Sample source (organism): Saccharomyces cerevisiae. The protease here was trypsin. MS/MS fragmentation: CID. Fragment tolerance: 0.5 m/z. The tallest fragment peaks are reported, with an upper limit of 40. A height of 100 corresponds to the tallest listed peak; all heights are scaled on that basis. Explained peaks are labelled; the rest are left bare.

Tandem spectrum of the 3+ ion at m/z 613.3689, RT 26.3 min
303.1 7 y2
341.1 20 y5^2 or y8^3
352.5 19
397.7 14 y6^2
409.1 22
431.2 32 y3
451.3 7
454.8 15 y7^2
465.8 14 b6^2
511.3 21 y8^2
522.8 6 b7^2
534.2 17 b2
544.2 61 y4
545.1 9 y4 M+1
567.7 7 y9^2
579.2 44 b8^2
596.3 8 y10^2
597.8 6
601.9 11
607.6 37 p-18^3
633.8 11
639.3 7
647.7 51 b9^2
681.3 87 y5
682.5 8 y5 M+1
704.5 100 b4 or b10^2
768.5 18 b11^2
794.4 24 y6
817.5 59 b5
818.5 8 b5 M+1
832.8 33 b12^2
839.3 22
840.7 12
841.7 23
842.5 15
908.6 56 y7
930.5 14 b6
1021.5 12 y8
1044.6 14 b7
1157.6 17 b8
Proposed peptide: (+304.21)-TQLGLLNLHLQQR (confidence 0.99)
Modified residues: an iTRAQ 8-plex tag on the N-terminus
Monoisotopic mass: 1837.0841 Da
Precursor error: +0.4 ppm
Share of listed intensity explained: 84%
Source protein: Coatomer subunit epsilon (SEC28, P40509)
Residues: 199-211